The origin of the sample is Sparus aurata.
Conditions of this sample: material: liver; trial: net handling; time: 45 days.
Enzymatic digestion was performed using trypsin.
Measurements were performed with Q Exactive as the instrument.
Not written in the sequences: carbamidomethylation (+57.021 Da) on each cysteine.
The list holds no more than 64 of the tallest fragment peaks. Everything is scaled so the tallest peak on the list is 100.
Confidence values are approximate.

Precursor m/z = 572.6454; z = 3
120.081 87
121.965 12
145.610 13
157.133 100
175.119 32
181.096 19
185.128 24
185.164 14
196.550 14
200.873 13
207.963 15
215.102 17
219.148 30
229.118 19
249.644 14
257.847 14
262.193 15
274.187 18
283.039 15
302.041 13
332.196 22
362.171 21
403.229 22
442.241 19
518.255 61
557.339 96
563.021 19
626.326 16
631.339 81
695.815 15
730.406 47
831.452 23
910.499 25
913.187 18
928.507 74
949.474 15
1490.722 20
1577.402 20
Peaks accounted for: 175.119 is y1, 274.187 is y2, 403.229 is y3, 518.255 is y4, 631.339 is y5, 730.406 is y6, 831.452 is y7, 928.507 is y8, 185.128 is b2, 332.196 is b3, 910.499 is y8-18, 157.133 is a2, 215.102 is int. VD, 229.118 is int. DL, 362.171 is int. FVD, 120.081 is imm(F)
What it could be:
* AIFVDLEPTVIDEVR: near certain, 99%
Calculated monoisotopic mass: 1714.9142 Da
Precursor mass error: +0.1 ppm
Cleavages seen: 10 of 14
Neutral mass: 1714.914 Da